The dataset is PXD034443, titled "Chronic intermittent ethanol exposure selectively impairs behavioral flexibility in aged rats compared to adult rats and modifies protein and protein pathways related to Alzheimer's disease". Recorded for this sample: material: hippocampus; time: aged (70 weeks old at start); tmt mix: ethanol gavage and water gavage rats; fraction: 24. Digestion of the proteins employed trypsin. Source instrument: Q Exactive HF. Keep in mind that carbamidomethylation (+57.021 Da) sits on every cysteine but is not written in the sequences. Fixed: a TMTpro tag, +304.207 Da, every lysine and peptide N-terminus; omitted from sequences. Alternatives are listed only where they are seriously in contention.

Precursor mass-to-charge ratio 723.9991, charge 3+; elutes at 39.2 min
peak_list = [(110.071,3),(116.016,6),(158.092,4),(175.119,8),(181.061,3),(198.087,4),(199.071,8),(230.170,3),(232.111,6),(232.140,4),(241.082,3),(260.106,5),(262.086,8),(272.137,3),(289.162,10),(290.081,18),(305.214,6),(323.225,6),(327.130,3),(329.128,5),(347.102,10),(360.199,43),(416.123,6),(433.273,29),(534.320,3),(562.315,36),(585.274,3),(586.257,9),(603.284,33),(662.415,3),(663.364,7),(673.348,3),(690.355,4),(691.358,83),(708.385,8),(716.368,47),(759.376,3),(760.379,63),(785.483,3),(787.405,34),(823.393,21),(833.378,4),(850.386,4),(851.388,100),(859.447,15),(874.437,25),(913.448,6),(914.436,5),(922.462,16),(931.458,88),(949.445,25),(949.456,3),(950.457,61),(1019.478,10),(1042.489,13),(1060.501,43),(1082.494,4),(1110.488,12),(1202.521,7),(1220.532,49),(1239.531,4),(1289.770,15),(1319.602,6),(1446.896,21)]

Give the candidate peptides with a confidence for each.
#1 QEECVCEGSALQDAGGR - 99%

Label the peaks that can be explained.
y1 175.12
y2 232.14
y3 289.16
y4 360.20
y6 603.28
y7 716.37
y8 787.41
y9 874.44
y10 931.46
y11 1060.50
y12 1220.53
y13 1319.60
b1 433.27
b2 562.32
b3 691.36
b4 851.39
b5 950.46
b6 1110.49
b7 1239.53
y1-NH3 158.09
y3-NH3 272.14
y6-H2O 585.27
y6-NH3 586.26
y10-H2O 913.45
y10-NH3 914.44
y11-H2O 1042.49
y12-H2O 1202.52
b3-H2O 673.35
b4-H2O 833.38
a2 534.32
a3 663.36
a4 823.39
a5 922.46
a6 1082.49
int CV-CO 232.11
int CV 260.11
int EC-CO 262.09
int EC 290.08
int CEG 347.10
cleaved tag 305.21

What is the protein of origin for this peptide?
Protrudin (Zfyve27, Q6P7B7), residues 238 to 254.

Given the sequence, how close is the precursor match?
The theoretical value, m/z 723.9990, yields a relative error of +0.2 ppm.